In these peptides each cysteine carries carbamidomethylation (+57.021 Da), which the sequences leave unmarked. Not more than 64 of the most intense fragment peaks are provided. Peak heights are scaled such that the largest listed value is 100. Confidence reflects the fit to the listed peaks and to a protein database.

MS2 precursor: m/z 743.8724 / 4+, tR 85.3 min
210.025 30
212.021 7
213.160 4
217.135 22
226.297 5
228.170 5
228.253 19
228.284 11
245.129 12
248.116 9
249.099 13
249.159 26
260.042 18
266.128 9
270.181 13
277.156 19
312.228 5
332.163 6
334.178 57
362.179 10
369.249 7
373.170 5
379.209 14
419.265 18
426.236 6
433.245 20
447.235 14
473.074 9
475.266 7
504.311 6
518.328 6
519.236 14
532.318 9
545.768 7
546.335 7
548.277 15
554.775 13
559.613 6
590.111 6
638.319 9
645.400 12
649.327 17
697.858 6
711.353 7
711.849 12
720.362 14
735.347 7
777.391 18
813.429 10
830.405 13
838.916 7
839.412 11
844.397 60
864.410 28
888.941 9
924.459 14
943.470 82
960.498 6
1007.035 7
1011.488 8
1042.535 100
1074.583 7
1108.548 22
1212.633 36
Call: QHLIFTAETHNFPTGVAPFSGATTGTGGR
Assignment confidence: 0.90
Next best: -
Mods: none; Calculated mass: 2971.4577 Da; Cleavages seen: 10 of 28; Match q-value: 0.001; Order not fixed by the main ion series: Q1-H2, I4-A17, G25-R29
Explained peaks: 248.116 b2-H2O+ | 249.099 b2-NH3+ | 266.128 b2+ | 332.163 int. PFS | 362.179 b3-NH3+ | 379.209 b3+ | 426.236 int. PTGVA | 433.245 int. IFTA | 447.235 y5+ | 475.266 b4-NH3+ | 545.768 y12-H2O++ | 548.277 y6+ | 554.775 y12++ | 638.319 b11-NH3++ | 649.327 y7+ | 711.353 b12-H2O++ | 711.849 b12-NH3++ | 720.362 y8+ | 777.391 y9+ | 838.916 b15-H2O++ | 839.412 b15-NH3++ | 864.410 y10+ | 888.941 b16-NH3++ | 924.459 b17-NH3++ | 1011.488 y11+ | 1108.548 y12+

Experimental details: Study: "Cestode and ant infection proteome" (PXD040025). Sample origin: Temnothorax nylanderi. The proteins were cleaved with trypsin. Fragmentation was carried out by HCD, with Q Exactive HF as the instrument.